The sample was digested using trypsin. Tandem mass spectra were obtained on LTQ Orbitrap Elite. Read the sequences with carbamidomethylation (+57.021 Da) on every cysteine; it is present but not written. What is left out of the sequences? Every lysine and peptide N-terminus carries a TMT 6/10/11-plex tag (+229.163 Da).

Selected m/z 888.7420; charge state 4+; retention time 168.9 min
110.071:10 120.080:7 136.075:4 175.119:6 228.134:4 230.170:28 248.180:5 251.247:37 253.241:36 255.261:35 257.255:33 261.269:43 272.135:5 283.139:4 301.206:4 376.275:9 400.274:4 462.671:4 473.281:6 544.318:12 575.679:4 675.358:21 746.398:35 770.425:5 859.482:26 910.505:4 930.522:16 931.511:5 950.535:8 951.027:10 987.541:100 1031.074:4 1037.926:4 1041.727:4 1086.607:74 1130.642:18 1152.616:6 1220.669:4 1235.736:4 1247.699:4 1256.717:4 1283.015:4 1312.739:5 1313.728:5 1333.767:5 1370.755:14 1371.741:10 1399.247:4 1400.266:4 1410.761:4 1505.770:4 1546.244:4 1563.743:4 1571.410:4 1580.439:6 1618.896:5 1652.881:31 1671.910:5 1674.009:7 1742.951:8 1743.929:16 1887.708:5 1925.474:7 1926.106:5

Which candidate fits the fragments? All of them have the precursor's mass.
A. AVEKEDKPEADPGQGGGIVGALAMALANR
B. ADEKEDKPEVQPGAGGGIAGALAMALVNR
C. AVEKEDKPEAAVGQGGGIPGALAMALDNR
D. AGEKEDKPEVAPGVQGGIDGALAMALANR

A, peptide AVEKEDKPEADPGQGGGIVGALAMALANR.

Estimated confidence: 0.99
Peak assignments: 175.119 = y1+, 228.134 = int. GGI, 230.170 = whole tag, 272.135 = y2-NH3+, 283.139 = int. PGQ, 301.206 = b1+, 400.274 = b2+, 473.281 = y4+, 544.318 = y5+, 675.358 = y6+, 746.398 = y7+, 859.482 = y8+, 930.522 = y9+, 950.535 = b11++, 987.541 = y10+, 1086.607 = y11+, 1130.642 = b6+, 1256.717 = y13+, 1313.728 = y14+, 1370.755 = y15+, 1652.881 = y18+